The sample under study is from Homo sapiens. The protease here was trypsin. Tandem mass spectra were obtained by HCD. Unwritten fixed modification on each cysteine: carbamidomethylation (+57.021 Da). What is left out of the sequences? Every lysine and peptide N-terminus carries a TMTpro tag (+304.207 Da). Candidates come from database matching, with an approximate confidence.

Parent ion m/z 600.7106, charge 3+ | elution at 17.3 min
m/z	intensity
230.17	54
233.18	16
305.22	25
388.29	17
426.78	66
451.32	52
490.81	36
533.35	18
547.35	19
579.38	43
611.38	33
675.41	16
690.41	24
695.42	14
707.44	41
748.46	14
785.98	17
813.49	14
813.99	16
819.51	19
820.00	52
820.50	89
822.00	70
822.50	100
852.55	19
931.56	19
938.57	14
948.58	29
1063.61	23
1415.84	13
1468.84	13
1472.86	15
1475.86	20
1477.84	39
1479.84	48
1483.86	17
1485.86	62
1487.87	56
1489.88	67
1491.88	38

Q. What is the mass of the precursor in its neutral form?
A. From (m/z − 1.00728) × 3 we get 1799.110 Da.

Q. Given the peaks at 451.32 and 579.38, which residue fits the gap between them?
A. Measured gap 128.06 versus residue mass 128.06: a match to glutamine (Q).

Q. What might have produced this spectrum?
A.
1) KDQLQQK | 0.99

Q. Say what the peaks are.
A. 451.32 -> y1; 579.38 -> y2; 707.44 -> y3; 948.58 -> y5; 1063.61 -> y6; 852.55 -> b2; 426.78 -> b2(2+); 490.81 -> b3(2+); 547.35 -> b4(2+); 611.38 -> b5(2+); 675.41 -> b6(2+); 690.41 -> y3-NH3; 931.56 -> y5-NH3; 305.22 -> cleaved tag

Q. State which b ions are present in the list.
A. b2, b3, b4, b5 and b6.

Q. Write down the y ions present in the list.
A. y1, y2, y3, y5 and y6.

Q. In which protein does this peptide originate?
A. WD repeat-containing protein 18 (WDR18, Q9BV38), residues 70 to 76.